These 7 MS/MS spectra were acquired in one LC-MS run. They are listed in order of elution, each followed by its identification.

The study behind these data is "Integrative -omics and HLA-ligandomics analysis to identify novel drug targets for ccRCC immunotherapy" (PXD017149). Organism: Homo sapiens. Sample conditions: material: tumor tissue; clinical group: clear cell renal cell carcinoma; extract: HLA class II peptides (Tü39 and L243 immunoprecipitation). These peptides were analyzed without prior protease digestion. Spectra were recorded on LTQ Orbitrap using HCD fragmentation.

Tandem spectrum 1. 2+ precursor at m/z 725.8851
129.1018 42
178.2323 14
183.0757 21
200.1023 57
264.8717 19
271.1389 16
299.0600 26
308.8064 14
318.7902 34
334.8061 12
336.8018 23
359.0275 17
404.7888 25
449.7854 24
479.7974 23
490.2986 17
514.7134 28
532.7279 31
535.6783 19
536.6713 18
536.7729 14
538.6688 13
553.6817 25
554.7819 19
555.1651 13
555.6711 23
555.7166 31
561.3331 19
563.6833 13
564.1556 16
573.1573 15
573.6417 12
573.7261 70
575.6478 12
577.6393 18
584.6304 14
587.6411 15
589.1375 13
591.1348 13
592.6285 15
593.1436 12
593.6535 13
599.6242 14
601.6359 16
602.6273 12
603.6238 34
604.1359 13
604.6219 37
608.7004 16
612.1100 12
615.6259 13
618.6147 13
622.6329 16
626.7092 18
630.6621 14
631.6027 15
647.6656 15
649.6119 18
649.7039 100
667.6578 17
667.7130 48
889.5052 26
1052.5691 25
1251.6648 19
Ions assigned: 183.08 (b2-NH3), 200.10 (b2), 271.14 (b3), 490.30 (y5), 536.77 (b11-NH3++), 561.33 (y6), 889.51 (y10), 1052.57 (y11), 1251.66 (y13)
Best hit: AQAQYSAAVAKGKSA, probability 90%
Formula: C62H103N19O21; Monoisotopic mass: 1449.7576 Da; Bonds covered: 6 of 14; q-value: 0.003; Protein match: Inter-alpha-trypsin inhibitor heavy chain H4 (ITIH4, Q14624)

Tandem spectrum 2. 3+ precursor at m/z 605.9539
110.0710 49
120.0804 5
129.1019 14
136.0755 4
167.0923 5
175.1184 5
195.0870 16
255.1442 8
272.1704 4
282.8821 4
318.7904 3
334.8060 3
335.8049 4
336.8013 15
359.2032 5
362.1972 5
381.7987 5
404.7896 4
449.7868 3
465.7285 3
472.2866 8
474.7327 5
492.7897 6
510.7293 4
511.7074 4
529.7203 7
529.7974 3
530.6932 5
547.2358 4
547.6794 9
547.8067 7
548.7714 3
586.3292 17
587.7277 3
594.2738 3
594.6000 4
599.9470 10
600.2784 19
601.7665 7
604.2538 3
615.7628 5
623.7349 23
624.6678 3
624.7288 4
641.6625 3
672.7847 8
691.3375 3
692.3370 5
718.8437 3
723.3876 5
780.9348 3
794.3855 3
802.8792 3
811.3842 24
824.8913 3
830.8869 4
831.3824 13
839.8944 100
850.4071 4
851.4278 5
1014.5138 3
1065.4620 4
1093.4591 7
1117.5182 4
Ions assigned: 110.07 (H immonium), 136.08 (Y immonium), 167.09 (a2), 175.12 (y1), 195.09 (b2), 255.14 (y2-NH3), 272.17 (y2), 359.20 (y3), 362.20 (y6++), 472.29 (y4), 547.24 (b10++), 586.33 (y5), 599.95 (precursor-H2O+++), 600.28 (precursor-NH3+++), 615.76 (b11++), 672.78 (b12++), 718.84 (y12++), 723.39 (y6), 811.38 (y14++), 830.89 (y15-H2O++), 831.38 (y15-NH3++), 839.89 (y15++), 1014.51 (y9), 1065.46 (a10), 1093.46 (b10), 1117.52 (y10)
Best hit: HGGQYRCYGAHNLSPR, probability 99%
Formula: C77H114N28O22S; Monoisotopic mass: 1814.8383 Da; Bonds covered: 11 of 15; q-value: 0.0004; Protein match: Leukocyte immunoglobulin-like receptor subfamily B member 5 (LILRB5, O75023)

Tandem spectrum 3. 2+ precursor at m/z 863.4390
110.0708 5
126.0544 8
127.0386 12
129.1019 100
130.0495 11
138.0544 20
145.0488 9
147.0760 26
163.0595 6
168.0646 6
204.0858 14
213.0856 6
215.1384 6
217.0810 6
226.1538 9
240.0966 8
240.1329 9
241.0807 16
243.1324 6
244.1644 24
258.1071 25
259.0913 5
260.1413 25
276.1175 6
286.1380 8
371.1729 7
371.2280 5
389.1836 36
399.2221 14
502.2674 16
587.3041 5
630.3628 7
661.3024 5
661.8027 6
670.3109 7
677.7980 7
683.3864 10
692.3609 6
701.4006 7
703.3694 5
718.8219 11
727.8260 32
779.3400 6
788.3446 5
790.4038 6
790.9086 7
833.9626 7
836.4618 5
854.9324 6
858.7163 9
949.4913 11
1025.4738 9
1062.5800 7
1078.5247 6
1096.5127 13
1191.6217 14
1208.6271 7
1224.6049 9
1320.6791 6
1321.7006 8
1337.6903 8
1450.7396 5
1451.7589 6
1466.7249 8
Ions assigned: 130.05 (y1-NH3), 147.08 (y1), 215.14 (internal EL-CO), 217.08 (internal SE), 243.13 (internal EL), 258.11 (y2-H2O), 259.09 (y2-NH3), 260.14 (b2), 276.12 (y2), 371.17 (b3-H2O), 371.23 (internal KEL), 389.18 (b3), 502.27 (b4), 630.36 (b5), 683.39 (b6-H2O), 701.40 (b6), 790.40 (b13++), 790.91 (b13++ isotope), 1025.47 (y8), 1096.51 (y9), 1208.63 (b10), 1224.60 (y10), 1321.70 (b11), 1337.69 (y11), 1466.72 (y12)
Best hit: MKELKAYKSELEEQ, probability 99%
Formula: C75H124N18O26S; Monoisotopic mass: 1724.8655 Da; Bonds covered: 9 of 13; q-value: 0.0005; Protein match: Apolipoprotein E (APOE, P02649)

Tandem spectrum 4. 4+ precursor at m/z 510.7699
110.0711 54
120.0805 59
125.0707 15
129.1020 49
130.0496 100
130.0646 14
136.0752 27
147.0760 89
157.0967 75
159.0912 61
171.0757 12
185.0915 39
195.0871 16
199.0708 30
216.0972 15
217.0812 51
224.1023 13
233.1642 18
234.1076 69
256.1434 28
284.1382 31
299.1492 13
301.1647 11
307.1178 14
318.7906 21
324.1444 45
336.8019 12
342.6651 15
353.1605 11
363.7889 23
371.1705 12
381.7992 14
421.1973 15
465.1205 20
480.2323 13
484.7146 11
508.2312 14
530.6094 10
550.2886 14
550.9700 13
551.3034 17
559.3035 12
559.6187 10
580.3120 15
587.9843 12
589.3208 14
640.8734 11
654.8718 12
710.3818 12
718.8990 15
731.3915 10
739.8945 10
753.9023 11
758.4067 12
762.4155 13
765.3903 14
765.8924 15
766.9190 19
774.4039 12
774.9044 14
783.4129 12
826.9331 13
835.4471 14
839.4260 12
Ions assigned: 110.07 (H immonium), 120.08 (F immonium), 130.05 (y1-NH3), 147.08 (y1), 157.10 (a2), 159.09 (W immonium), 185.09 (b2), 195.09 (internal HG), 216.10 (y2-H2O), 217.08 (y2-NH3), 234.11 (y2), 256.14 (internal PW-CO), 284.14 (internal PW), 324.14 (internal WH), 353.16 (b3-H2O), 371.17 (b3), 421.20 (internal PWH), 480.23 (a4), 508.23 (b4), 758.41 (y13-NH3++), 766.92 (y13++), 774.40 (b13-H2O++), 774.90 (b13-H2O++ isotope), 783.41 (b13++), 826.93 (y14-NH3++), 835.45 (y14++)
Best hit: SPWHGFTIHRAKFIQSQ, probability 90%
Formula: C95H138N28O23; Monoisotopic mass: 2039.0490 Da; Bonds covered: 6 of 16; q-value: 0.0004; Protein match: Macrophage colony-stimulating factor 1 receptor (CSF1R, P07333)

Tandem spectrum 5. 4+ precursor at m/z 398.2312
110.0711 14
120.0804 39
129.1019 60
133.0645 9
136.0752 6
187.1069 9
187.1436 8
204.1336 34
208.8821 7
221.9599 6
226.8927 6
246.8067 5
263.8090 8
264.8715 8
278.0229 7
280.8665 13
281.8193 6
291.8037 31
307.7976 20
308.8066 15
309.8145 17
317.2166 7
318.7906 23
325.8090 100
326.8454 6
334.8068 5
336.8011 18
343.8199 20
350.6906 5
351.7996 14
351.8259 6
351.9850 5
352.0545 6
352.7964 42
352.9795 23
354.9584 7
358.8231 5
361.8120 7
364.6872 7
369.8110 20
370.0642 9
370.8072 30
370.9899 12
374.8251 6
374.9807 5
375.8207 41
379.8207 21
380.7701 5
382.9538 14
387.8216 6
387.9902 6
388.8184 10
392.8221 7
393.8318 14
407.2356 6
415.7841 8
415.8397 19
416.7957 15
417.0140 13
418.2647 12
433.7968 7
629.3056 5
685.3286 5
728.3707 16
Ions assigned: 110.07 (H immonium), 120.08 (F immonium), 187.11 (y2-NH3), 204.13 (y2), 317.22 (y3), 364.69 (b6++), 418.26 (y4), 728.37 (b6)
Best hit: VKEFSHIAFLTIKG, probability 90%
Formula: C76H120N18O19; Monoisotopic mass: 1588.8977 Da; Bonds covered: 4 of 13; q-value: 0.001; Protein match: Lysosomal protective protein (CTSA, P10619)

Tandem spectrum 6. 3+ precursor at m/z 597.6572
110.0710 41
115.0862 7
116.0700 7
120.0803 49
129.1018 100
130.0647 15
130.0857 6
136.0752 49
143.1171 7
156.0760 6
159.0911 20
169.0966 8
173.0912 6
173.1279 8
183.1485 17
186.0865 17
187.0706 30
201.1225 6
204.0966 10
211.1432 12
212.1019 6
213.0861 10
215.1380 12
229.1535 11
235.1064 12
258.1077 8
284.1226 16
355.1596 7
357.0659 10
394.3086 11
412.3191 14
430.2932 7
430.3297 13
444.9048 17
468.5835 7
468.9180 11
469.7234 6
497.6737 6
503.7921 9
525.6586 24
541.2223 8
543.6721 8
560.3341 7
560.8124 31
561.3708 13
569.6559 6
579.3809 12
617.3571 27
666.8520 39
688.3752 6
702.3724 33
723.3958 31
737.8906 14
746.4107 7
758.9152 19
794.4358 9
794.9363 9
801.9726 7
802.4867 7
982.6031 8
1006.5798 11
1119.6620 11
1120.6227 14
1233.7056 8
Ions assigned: 110.07 (H immonium), 120.08 (F immonium), 183.15 (a2), 186.09 (y2-H2O), 187.07 (y2-NH3), 204.10 (y2), 211.14 (b2), 258.11 (y3-NH3), 284.12 (internal PDA), 355.16 (internal PDAA), 541.22 (y6-NH3), 560.33 (b9++), 617.36 (b10++), 723.40 (b12++), 758.92 (b13++), 794.44 (b14++), 794.94 (b14++ isotope), 982.60 (b8), 1119.66 (b9), 1233.71 (b10)
Best hit: IPLEIRFLHNPDAAQG, probability 90%
Formula: C81H127N23O23; Monoisotopic mass: 1789.9475 Da; Bonds covered: 7 of 15; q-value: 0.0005; Protein match: Methanethiol oxidase (SELENBP1, Q13228)

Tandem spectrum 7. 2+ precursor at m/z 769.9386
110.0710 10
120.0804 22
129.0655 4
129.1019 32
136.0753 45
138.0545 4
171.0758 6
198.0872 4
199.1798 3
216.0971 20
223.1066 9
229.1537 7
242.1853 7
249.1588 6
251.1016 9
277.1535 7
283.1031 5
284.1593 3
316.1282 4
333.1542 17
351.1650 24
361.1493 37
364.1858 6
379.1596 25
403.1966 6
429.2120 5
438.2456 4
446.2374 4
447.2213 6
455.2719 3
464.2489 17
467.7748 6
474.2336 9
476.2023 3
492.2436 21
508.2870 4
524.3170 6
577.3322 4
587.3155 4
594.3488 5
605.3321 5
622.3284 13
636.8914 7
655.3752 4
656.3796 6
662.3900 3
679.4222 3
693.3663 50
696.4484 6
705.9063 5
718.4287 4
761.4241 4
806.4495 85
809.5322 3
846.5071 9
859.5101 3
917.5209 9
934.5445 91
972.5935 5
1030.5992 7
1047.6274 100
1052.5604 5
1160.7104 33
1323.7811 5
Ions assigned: 129.07 (b2), 136.08 (Y immonium), 198.09 (b3-H2O), 216.10 (b3), 223.11 (internal SY-CO), 242.19 (internal LK), 249.16 (internal YI-CO), 251.10 (internal SY), 277.15 (internal YI), 351.17 (a4), 361.15 (b4-H2O), 364.19 (internal SYI), 379.16 (b4), 455.27 (internal LANR), 464.25 (a5), 467.77 (y8++), 474.23 (b5-H2O), 492.24 (b5), 508.29 (y4), 524.32 (y9++), 577.33 (a6), 587.32 (b6-H2O), 594.35 (b11++), 605.33 (b6), 622.33 (y5), 662.39 (y11++), 693.37 (y6), 705.91 (y12++), 761.42 (precursor-NH3++), 806.45 (y7), 846.51 (b8), 917.52 (y8-NH3), 934.54 (y8), 1030.60 (y9-NH3), 1047.63 (y9), 1160.71 (y10), 1323.78 (y11)
Best hit: GASYILKLANRLYG, probability 99%
Formula: C71H115N19O19; Monoisotopic mass: 1537.8617 Da; Bonds covered: 10 of 13; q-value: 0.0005; Protein match: Leukocyte elastase inhibitor (SERPINB1, P30740)